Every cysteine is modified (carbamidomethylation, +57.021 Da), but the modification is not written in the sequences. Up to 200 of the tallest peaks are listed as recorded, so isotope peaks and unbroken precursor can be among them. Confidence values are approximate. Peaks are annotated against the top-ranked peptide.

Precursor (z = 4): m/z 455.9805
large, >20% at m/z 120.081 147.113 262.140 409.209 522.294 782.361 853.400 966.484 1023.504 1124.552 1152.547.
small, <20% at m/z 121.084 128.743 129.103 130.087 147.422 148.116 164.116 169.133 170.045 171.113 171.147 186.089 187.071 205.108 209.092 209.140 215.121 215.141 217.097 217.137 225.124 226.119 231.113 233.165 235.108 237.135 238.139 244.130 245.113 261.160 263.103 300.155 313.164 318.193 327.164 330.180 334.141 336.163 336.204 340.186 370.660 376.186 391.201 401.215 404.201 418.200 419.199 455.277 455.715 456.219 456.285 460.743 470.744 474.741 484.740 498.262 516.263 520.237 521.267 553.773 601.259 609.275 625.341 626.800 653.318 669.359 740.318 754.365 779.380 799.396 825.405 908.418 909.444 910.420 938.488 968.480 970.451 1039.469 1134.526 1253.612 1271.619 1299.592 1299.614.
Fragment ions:
147.11  y(1) +K
262.14  y(2) +D
409.21  y(3) +F
205.11  y(3)^2+
522.29  y(4) +I
669.36  y(5) +F
516.26  b(4)
653.32  b(5) +H
327.16  b(5)^2+
782.36  b(6) +E
853.40  b(7) +A
966.48  b(8) +L
1023.50  b(9) +G
1152.55  b(10) +E
1299.61  b(11) +F
129.10  y(1)-H2O
130.09  y(1)-NH3
244.13  y(2)-H2O
245.11  y(2)-NH3
391.20  y(3)-H2O
418.20  b(7)-H2O^2+
474.74  b(8)-H2O^2+
217.14  a(2)
754.37  a(6)
825.41  a(7)
938.49  a(8)
1124.55  a(10)
1271.62  a(11)
171.11  LG internal
187.07  GE internal
233.17  FI-CO internal
235.11  FD-CO internal
261.16  FI internal
263.10  FD internal
300.16  LGE internal
334.14  GEF internal
376.19  IFD internal
120.08  F immonium
121.08  F immonium M+1
148.12  y(1) M+1
First choice: LMDRHEALGEFIFDK (99%)
Modified residues: none | Chemical formula: C82H125N21O24S | Error: +0.1 ppm | Explained intensity: 87% | Bonds covered: 11 of 14 | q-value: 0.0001 | Source protein: Ferritin heavy chain (Fer1HCH, A0A7E5WTY7) | Location: 190-204 | Measured neutral mass: 1819.893 Da | Residues whose order the peaks leave open: L1-R4

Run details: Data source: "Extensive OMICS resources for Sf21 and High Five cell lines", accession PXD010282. Species listed for the study: Spodoptera frugiperda and Trichoplusia ni. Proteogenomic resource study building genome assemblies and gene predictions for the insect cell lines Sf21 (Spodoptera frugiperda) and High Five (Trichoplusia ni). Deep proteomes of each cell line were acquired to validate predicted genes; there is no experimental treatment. The sample: strain: High Five; material: cells; extract: tryptic peptides, high pH reversed-phase prefractionated; method: MaxQuant Andromeda peak list, HCD FTMS. Proteolysis was carried out with trypsin. Note that fragments of known charge are reported as if singly charged.